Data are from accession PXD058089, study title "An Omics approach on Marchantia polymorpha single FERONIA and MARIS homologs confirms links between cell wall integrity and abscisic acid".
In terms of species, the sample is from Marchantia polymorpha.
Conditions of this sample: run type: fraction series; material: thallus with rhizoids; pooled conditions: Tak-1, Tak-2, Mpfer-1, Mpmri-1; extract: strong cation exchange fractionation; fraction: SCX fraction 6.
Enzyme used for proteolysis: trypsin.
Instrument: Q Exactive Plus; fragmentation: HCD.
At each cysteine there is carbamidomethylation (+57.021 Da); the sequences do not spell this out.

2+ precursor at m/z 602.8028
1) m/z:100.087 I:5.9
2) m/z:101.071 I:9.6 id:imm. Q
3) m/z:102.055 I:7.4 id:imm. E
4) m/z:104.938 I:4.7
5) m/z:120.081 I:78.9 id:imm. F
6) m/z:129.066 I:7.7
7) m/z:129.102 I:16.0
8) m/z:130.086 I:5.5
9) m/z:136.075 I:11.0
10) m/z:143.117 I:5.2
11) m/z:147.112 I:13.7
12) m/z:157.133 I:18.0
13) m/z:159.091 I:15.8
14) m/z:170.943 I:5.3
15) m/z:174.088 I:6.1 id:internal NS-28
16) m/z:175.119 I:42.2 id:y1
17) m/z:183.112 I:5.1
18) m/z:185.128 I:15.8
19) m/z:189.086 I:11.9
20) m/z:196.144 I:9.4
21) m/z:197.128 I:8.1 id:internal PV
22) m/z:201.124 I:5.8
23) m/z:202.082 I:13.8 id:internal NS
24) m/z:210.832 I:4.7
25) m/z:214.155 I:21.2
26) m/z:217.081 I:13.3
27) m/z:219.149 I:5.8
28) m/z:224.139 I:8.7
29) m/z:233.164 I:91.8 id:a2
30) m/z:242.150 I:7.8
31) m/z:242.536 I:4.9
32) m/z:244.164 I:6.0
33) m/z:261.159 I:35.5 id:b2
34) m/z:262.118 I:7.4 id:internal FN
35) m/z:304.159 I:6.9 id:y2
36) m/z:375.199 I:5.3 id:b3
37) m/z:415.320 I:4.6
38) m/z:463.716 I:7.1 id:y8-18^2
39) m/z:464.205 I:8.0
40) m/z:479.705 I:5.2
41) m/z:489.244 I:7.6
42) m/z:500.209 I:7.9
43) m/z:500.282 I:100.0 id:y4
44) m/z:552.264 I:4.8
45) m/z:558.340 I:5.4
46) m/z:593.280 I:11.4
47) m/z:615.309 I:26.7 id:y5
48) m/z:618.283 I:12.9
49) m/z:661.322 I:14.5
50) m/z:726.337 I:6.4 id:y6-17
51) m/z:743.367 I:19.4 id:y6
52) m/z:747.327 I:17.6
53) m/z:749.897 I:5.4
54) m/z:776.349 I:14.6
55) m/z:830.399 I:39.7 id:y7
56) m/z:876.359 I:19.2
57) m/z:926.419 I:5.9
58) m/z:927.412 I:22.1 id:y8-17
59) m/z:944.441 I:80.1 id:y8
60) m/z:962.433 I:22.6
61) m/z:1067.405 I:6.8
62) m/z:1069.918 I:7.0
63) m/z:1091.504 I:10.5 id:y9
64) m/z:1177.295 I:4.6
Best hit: LFNSQDPVER
Est. probability: 99%
Modifications: none | Elemental formula: C52H81N15O18 | Calculated mass: 1203.5884 Da | Mass error: +2.2 ppm | From protein: Importin N-terminal domain-containing protein (MARPO_0017s0001, A0A2R6XFI5) | Organism: Marchantia polymorpha | Neutral mass: 1203.591 Da